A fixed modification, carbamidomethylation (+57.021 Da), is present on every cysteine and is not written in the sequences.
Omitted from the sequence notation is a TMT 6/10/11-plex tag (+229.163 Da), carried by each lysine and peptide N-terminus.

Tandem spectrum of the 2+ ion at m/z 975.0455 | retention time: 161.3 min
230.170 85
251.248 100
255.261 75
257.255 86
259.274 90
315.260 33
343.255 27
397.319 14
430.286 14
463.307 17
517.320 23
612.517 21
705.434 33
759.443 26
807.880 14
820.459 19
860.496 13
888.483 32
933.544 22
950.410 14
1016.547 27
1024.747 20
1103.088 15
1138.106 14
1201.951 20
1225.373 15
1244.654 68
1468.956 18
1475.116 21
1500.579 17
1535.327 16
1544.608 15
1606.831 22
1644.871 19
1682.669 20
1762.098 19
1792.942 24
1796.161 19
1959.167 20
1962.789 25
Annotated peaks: 230.170: tag ion, 315.260: a1, 343.255: b1, 430.286: b2, 463.307: y2, 517.320: b3, 705.434: y4, 759.443: b5, 820.459: y5, 860.496: a6, 888.483: b6, 933.544: y6, 1016.547: b7, 1244.654: b9, 1606.831: y12
Match: ISSLEEQLDIESK
Reliability: 99%
Alternatives: none found
Elemental formula: C79[13C]8H147N17[15N]2O30
Monoisotopic mass: 1948.0770 Da
Precursor error: -0.3 ppm
Cleavages seen: 9 of 12
Taxon: Mytilus galloprovincialis
Observed mass: 1948.076 Da
Order not shown by the fragments: L4-E5, I10-E11, S12-K13

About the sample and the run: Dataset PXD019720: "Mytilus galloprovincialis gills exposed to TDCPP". Source species: Mytilus galloprovincialis. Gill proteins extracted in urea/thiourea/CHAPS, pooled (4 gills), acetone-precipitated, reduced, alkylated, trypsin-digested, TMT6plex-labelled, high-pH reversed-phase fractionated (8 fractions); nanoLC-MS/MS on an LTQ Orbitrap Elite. Recorded for this sample: run type: fraction series; material: gills; mixed conditions: control, solvent control (acetone) and TDCPP 10 µg/L at 7 and 28 days; extract: high pH reversed-phase peptide fraction; fraction: fraction 3. The peptides come from proteins digested with trypsin. Data were collected on LTQ Orbitrap Elite.